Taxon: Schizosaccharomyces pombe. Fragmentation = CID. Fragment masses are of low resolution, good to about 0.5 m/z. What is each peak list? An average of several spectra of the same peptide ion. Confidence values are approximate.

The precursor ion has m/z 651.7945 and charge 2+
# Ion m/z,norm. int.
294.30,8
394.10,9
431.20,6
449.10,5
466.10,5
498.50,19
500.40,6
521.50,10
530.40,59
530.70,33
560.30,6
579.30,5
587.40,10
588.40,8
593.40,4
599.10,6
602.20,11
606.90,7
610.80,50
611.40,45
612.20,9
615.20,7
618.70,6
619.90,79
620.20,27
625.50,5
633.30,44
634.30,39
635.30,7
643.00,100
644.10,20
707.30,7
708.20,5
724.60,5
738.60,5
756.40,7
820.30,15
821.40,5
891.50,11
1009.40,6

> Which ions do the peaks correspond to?
y2 +M(+15.99)K at 294.30, y3 +H at 431.20, y4 +E at 560.30, y5 +M(+15.99) at 707.30, y6 +L at 820.30, y7 +A at 891.50, y9^2+ +PA at 530.40, y10^2+ +N at 587.40, b9 at 1009.40, y9-H2O^2+ at 521.50, b4-H2O at 394.10, b5-NH3 at 466.10, b6-NH3 at 579.30, precursor-H2O^2+ at 643.00, y6 iso1 at 821.40

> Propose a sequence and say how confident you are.
ENPAALM(+15.99)EHM(+15.99)K
Estimated confidence: near certain, 99%
Lower-ranked matches: none in contention